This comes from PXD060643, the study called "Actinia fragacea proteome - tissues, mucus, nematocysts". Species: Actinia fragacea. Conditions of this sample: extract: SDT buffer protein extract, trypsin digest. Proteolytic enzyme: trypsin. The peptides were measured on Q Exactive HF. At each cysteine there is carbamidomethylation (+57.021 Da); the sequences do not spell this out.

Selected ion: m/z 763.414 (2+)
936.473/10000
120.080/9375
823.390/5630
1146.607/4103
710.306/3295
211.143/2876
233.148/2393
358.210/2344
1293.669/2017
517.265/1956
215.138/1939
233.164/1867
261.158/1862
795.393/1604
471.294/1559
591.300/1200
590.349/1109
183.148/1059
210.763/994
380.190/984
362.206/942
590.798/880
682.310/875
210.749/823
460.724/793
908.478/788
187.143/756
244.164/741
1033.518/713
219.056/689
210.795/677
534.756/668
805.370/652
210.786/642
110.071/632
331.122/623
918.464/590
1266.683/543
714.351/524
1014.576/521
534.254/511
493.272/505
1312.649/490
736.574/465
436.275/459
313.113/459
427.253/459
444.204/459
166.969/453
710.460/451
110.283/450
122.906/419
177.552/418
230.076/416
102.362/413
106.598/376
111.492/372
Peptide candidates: {"DNTIEHLLPLFLT": "confident"}
Modified residues: none
Chemical formula: C71H112N16O21
Theoretical neutral mass: 1524.8188 Da
From protein: Serine/threonine-protein phosphatase 2A 65 kDa regulatory subunit A alpha isoform-like (LOC116298252, A0A6P8IC47)
Position in protein: 359-371
Measured neutral mass: 1524.813 Da
Cleavage: one end was not made by the enzyme
Stretches of unproven order: D1-N2, E5-H6, L12-T13
Peak identities: y2 (233.148), y5 (590.349), b2 (230.076), b3 (331.122), b4 (444.204), b6 (710.306), b7 (823.390), b8 (936.473), b9 (1033.518), b9^2 (517.265), b10 (1146.607), b11 (1293.669), y2-H2O (215.138), y3-H2O (362.206), b3-H2O (313.113), b7-H2O (805.370), b8-H2O (918.464), a6 (682.310), a7 (795.393), a8 (908.478), internal LP-CO (183.148), internal LP (211.143), internal LF-CO (233.164), internal LF (261.158), internal PLF (358.210), internal IEH (380.190), internal LPLF (471.294), internal IEHL (493.272), imm H (110.071), imm F (120.080)